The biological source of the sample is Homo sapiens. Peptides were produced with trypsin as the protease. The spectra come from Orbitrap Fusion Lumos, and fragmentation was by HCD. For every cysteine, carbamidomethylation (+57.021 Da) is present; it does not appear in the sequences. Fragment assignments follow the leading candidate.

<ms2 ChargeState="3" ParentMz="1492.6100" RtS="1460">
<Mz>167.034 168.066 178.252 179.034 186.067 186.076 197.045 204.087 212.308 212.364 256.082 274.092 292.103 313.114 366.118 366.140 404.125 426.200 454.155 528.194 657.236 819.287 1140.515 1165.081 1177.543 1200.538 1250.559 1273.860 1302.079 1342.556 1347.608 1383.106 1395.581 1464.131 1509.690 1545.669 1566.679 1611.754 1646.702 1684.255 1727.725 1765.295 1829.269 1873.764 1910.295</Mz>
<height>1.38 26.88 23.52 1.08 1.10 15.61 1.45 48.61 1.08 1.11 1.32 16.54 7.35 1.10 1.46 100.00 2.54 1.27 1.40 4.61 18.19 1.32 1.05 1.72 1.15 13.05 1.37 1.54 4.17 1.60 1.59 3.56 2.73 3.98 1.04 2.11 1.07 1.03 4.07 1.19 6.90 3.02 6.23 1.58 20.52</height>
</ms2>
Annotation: no assignments
Interpretation: unknown
Precursor neutral mass: 4474.808 Da